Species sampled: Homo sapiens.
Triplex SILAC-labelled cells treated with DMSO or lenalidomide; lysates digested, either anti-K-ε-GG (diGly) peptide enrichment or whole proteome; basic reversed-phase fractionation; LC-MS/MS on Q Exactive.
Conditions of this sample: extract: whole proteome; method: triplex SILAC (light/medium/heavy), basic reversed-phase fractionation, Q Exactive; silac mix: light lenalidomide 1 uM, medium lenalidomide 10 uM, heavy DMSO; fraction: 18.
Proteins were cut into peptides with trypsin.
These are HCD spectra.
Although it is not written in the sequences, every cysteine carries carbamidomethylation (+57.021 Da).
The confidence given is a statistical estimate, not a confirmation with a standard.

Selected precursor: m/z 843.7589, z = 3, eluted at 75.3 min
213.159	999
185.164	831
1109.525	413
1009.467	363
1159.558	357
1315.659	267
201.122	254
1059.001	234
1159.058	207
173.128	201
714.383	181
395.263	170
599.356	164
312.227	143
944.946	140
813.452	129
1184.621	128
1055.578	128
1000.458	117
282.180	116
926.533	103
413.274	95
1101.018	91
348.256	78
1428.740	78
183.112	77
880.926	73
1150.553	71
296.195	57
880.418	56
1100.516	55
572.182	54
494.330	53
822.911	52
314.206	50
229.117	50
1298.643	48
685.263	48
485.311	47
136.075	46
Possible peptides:
* VLVTVEEDDTIM[Oxidation]EELVDNHGKK (90%)
PTMs: oxidation on M12; Mass error: +9.2 ppm; Intensity explained: 72%; Bonds covered: 9 of 21; Source protein: N-acetylneuraminate-9-phosphate synthase (NANS, Q9NR45); Location: 335-356; Precursor neutral mass: 2528.255 Da; Residues whose order the peaks leave open: V1-L2, D9-T10, M12-K22
Fragment ions: 1315.659 y11; 1428.740 y12; 822.911 y14^2; 880.418 y15^2; 944.946 y16^2; 1009.467 y17^2; 1059.001 y18^2; 1109.525 y19^2; 1159.058 y20^2; 213.159 b2; 312.227 b3; 413.274 b4; 1298.643 y11-NH3; 1000.458 y17-H2O^2; 1100.516 y19-H2O^2; 1101.018 y19-NH3^2; 1150.553 y20-NH3^2; 395.263 b4-H2O; 494.330 b5-H2O; 185.164 a2; 880.926 y15^2 M+1; 1159.558 y20^2 M+1